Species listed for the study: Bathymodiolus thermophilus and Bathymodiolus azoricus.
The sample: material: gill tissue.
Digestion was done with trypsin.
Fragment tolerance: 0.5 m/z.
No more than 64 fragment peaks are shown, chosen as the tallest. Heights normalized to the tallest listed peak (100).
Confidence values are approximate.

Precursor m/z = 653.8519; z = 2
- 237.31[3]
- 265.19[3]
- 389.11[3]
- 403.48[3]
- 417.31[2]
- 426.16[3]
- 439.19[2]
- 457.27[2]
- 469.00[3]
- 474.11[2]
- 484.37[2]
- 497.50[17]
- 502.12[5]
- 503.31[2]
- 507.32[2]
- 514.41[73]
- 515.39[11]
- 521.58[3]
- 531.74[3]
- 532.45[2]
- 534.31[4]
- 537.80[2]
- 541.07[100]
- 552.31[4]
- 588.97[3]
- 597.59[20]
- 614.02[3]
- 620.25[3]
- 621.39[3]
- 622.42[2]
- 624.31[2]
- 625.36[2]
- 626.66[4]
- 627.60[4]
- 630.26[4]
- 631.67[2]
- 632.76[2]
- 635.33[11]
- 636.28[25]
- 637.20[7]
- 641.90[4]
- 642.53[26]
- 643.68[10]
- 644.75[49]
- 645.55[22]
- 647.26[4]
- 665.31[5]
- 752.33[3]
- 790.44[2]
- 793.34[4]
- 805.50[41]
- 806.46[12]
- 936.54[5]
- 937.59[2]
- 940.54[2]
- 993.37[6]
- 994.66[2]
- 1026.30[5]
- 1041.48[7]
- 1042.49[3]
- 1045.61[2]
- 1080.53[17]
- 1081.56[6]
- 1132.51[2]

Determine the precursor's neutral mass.
Multiplying (m/z − 1.00728) by 2 gives a neutral mass of 1305.689 Da.

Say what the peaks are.
417.31 [y(4)], 484.37 [b(5)-H2O], 497.50 [y(9)^2], 502.12 [b(5)], 503.31 [b(5) M+1], 514.41 [y(5)], 515.39 [y(5) M+1], 541.07 [y(10)^2], 597.59 [y(11)^2], 625.36 [y(6)-NH3], 642.53 [y(6)], 643.68 [y(6) M+1], 644.75 [parent-H2O^2], 647.26 [b(6)-H2O], 665.31 [b(6)], 793.34 [b(7)], 805.50 [y(7)], 806.46 [y(7) M+1], 936.54 [y(8)], 937.59 [y(8) M+1], 993.37 [y(9)], 1080.53 [y(10)], 1081.56 [y(10) M+1], 1132.51 [b(11)]

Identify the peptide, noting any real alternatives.
1. LLSGMYKPNAGR 99%

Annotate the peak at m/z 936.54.
m/z 936.54 corresponds to y(8), i.e. the last 8 residues (MYKPNAGR), charge 1+.

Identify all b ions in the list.
b5, b6, b7 and b11.

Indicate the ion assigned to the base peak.
The peak at m/z 541.07 is y(10)^2: the last 10 residues (SGMYKPNAGR), charge 2+.

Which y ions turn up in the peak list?
y4, y5, y6, y7, y8, y9, y10 and y11.